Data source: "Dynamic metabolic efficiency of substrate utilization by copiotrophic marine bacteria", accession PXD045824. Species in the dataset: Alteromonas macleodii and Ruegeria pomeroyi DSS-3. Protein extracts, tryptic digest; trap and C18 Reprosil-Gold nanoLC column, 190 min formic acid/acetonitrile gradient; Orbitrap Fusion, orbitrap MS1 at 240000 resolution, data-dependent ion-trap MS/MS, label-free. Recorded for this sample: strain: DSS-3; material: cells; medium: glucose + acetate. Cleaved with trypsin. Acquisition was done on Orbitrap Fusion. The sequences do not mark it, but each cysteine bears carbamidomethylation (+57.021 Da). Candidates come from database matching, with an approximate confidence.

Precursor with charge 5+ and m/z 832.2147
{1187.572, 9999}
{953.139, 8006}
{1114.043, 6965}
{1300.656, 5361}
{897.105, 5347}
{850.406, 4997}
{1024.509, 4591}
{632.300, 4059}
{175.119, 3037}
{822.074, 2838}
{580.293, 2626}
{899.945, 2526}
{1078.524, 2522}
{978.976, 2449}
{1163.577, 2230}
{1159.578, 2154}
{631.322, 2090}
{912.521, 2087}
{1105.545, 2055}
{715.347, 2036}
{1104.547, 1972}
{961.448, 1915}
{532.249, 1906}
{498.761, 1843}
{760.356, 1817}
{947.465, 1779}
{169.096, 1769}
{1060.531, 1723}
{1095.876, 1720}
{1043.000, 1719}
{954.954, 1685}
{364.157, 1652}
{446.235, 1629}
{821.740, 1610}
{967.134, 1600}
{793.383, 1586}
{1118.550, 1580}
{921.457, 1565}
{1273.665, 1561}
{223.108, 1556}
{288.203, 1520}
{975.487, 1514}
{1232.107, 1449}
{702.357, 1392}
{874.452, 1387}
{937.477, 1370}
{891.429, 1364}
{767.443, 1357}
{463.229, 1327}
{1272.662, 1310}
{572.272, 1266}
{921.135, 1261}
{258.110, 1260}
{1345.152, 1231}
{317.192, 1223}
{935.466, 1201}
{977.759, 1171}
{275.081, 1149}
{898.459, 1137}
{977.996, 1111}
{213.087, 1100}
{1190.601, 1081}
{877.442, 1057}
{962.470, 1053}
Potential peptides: {"YSILDREFYIPAPEHVAAQSAVNNQGRGEALQGEEAAR": 0.99}
Modified residues: none
Error: +0.2 ppm
Bonds covered: 20 of 37
From protein: Flavin-dependent thymidylate synthase (thyX, Q5LTY7)
Position in protein: 125-162
Taxon: Ruegeria pomeroyi
Neutral mass: 4156.037 Da
Stretches of unproven order: Y1-E7, P11-A12, P13-E14, N24-L31, G33-E34
Ions assigned: 169.096 = int(PA) | 175.119 = y1 | 223.108 = a2 | 258.110 = int(GEA) | 317.192 = y3 | 446.235 = y4 | 463.229 = int(PEHV) | 532.249 = int(PAPEH) | 631.322 = int(PAPEHV) | 632.300 = y6 | 760.356 = y7 | 793.383 = y15²⁺ | 821.740 = y24³⁺ | 822.074 = y24³⁺ M+1 | 850.406 = y16²⁺ | 877.442 = b7 | 891.429 = y17-NH3²⁺ | 897.105 = y26³⁺ | 899.945 = y17²⁺ | 935.466 = y18²⁺ | 953.139 = y28³⁺ | 978.976 = y19²⁺ | 1024.509 = b8 | 1043.000 = y20²⁺ | 1078.524 = y21²⁺ | 1114.043 = y22²⁺ | 1159.578 = a9 | 1163.577 = y23²⁺ | 1187.572 = b9 | 1232.107 = y24²⁺ | 1272.662 = a10 | 1273.665 = a10 M+1 | 1300.656 = b10 | 1345.152 = y26²⁺